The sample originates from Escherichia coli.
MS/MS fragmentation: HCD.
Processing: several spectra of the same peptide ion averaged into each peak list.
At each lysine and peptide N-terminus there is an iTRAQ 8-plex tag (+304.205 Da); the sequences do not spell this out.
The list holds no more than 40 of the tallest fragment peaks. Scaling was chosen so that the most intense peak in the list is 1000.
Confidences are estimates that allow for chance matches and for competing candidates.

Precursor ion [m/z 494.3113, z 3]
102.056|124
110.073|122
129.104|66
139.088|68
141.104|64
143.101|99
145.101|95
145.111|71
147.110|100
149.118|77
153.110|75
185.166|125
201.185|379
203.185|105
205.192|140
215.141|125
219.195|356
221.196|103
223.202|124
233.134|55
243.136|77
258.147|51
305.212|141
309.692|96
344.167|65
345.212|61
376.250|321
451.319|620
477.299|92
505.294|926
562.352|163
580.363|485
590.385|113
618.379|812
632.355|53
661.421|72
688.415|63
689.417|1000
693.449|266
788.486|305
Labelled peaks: {"102.056": "immonium E", "215.141": "int(EL-CO)", "243.136": "int(EL)", "305.212": "intact tag", "376.250": "b1", "451.319": "y1", "477.299": "a2", "505.294": "b2", "562.352": "y2-H2O", "580.363": "y2", "590.385": "a3", "618.379": "b3", "661.421": "a4", "689.417": "b4", "693.449": "y3", "788.486": "b5"}
Sequence: AELAVLEK (99%)
Elemental formula: C53[13C]14H117N15[15N]2O19
Calculated monoisotopic mass: 1479.9122 Da
Cleavages seen: 7 of 7
Organism: Escherichia coli